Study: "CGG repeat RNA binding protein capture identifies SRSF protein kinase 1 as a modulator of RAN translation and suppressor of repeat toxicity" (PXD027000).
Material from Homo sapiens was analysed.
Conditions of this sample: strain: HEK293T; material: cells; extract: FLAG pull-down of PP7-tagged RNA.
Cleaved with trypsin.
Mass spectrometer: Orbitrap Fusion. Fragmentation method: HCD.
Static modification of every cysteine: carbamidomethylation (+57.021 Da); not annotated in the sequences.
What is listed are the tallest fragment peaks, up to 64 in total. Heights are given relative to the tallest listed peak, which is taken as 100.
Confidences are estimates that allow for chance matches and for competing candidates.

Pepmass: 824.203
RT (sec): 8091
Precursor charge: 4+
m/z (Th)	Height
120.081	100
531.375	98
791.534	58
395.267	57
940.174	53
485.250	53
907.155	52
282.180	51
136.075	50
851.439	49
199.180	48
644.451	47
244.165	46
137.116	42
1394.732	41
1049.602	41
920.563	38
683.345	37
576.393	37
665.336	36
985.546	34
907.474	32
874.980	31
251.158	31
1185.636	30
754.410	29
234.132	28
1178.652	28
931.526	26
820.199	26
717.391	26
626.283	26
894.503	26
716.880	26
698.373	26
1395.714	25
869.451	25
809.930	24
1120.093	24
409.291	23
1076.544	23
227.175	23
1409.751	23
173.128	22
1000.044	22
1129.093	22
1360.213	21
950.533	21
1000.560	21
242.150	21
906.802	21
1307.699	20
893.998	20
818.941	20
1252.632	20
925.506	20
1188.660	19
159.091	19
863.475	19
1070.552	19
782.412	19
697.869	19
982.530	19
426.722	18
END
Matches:
1) LLNK[Label:13C(6)15N(2)]VDAYIQEHLLQISEEEEFLK[Label:13C(6)15N(2)]LPR[Label:13C(6)15N(4)] | confident
Elemental formula: C131[13C]18H239N29[15N]8O45 | Theoretical neutral mass: 3292.7917 Da | Share of listed intensity explained: 56% | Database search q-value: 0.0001 | Species: Homo sapiens | Measured neutral mass: 3292.783 Da
Matched peaks: immonium F at 120.081 | y4 at 531.375 | y6 at 791.534 | y3 at 395.267 | y2 at 282.180 | immonium Y at 136.075 | a2 at 199.180 | y5 at 644.451 | y11 at 1394.732 | y8 at 1049.602 | y7 at 920.563 | b5 at 576.393 | b17-NH3++ at 985.546 | y14++ at 874.980 | internal-NK[Label:13C(6)15N(2)] at 251.158 | y12++ at 754.410 | y9 at 1178.652 | y15++ at 931.526 | b15++ isotope at 894.503 | b12++ at 716.880 | y11++ isotope at 698.373 | y13-NH3++ at 809.930 | y18-NH3++ at 1120.093 | b2 at 227.175 | y16++ at 1000.044 | b16++ at 950.533 | internal-IQ at 242.150 | y22+++ at 906.802 | y10 at 1307.699 | b15++ at 893.998 | b8 at 925.506 | y11++ at 697.869